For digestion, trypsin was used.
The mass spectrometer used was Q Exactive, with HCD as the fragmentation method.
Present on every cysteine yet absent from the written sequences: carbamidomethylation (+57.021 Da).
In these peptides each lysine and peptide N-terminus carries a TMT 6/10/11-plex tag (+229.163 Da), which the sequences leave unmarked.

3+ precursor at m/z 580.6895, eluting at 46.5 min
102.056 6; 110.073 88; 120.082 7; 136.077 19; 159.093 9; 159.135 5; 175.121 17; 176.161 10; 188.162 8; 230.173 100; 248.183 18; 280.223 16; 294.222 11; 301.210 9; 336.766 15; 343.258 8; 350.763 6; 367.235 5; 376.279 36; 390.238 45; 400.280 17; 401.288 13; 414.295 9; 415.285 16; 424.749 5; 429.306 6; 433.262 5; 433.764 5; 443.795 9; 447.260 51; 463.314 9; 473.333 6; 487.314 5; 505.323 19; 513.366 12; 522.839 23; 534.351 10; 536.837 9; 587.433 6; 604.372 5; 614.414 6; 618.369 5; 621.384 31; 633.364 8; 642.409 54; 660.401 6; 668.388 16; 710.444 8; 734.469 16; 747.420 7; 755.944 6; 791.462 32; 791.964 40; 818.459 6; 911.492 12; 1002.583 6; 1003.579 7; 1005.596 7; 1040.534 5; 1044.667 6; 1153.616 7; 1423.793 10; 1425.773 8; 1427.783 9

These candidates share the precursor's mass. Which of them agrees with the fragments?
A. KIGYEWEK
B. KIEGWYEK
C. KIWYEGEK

B, sequence KIEGWYEK. Ion types: b and y; matched: 8 for A, 13 for B and 9 for C.

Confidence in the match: 0.99
Peaks accounted for:
230.17  intact tag
376.28  y1
136.08  Imm-Y
505.32  y2
668.39  y3
415.29  b3++
911.49  y5
294.22  b1++
159.09  Imm-W
443.80  b4++
536.84  b5++
1153.62  y7
587.43  b1
350.76  b2++
102.06  Imm-E
618.37  b6++
487.31  y2-H2O
1040.53  y6